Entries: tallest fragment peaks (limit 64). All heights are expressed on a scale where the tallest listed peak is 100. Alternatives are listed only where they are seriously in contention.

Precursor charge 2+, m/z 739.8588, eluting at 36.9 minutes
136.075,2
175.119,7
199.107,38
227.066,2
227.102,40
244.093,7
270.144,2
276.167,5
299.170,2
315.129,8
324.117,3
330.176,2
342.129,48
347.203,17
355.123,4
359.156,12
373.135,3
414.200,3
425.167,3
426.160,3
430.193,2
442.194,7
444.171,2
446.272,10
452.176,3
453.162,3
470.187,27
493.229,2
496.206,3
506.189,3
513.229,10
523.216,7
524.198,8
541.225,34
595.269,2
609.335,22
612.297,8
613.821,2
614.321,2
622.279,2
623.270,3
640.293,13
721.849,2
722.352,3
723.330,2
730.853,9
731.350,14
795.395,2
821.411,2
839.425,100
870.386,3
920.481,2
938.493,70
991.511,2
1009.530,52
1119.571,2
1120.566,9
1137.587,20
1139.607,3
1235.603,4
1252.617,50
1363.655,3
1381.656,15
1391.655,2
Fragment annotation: 839.425: y_7+, 938.493: y_8+, 1009.530: y_9+, 1252.617: y_11+, 342.129: b_3+, 227.102: b_2+, 199.107: a_2+, 541.225: b_5+, 470.187: b_4+, 609.335: y_5+, 1137.587: y_10+, 347.203: y_3+, 1381.656: y_12+, 731.350: p-NH3++, 640.293: b_6+, 446.272: y_4+, 513.229: a_5+, 1120.566: y_10-NH3+, 730.853: p-H2O++, 524.198: b_5-NH3+, 315.129: internal-DQA, 612.297: a_6+, 523.216: b_5-H2O+, 442.194: a_4+, 244.093: internal-DQ, 175.119: y_1+, 276.167: y_2+, 355.123: internal-EDQ-H2O, 623.270: b_6-NH3+, 453.162: b_4-NH3+, 373.135: internal-EDQ, 870.386: b_8+, 324.117: b_3-H2O+, 414.200: internal-DQAV, 452.176: b_4-H2O+, 1363.655: y_12-H2O+, 723.330: b_7-H2O+, 821.411: y_7-H2O+, 1119.571: y_10-H2O+, 444.171: internal-EDQA, 136.075: Y immonium, 920.481: y_8-H2O+, 622.279: b_6-H2O+, 991.511: y_9-H2O+, 330.176: y_3-NH3+, 299.170: internal-QAV, 493.229: internal-VTEY
Best candidate: PEDQAVTEYVATR, probability 0.99
Modifications: none
Molecular formula: C63H99N17O24
Monoisotopic mass: 1477.7049 Da
Precursor error: -1.2 ppm
Share of listed intensity explained: 93%
Taxon: Homo sapiens
Stretches of unproven order: T7-E8

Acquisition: Source organism: Homo sapiens. Precursors were fragmented using HCD.